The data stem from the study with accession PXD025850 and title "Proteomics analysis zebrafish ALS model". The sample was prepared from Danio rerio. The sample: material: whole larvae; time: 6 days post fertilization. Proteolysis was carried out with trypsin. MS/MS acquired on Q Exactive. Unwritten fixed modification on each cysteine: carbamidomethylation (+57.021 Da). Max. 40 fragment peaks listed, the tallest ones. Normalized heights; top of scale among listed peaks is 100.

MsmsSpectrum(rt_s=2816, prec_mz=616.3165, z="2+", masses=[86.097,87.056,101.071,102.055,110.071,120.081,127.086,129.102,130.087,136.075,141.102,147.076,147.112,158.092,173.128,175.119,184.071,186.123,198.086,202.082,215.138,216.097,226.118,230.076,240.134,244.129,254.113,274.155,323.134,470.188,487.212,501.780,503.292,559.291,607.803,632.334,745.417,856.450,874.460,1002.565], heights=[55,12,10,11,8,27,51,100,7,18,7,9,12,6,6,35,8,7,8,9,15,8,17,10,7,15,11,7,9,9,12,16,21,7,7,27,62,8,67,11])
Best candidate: NDKELENTIR 99%
Explained intensity: 56%
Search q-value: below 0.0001
Protein match: Titin isoform X1 (ttn.1, A0AC58GHJ4)
Protein positions: 18006-18015
Organism: Danio rerio
Observed mass: 1230.618 Da
Order taken from the database: N7-I9
Peak labels:
86.10 immonium L/I
87.06 a1
102.06 immonium E
158.09 y1-NH3
175.12 y1
198.09 int. NT-H2O
202.08 a2
215.14 int. TI
216.10 int. NT
230.08 b2
244.13 int. DK
470.19 b4-NH3
487.21 b4
501.78 y8(2+)
503.29 y4
559.29 y9(2+)
607.80 prec-NH3(2+)
632.33 y5
745.42 y6
856.45 y7-H2O
874.46 y7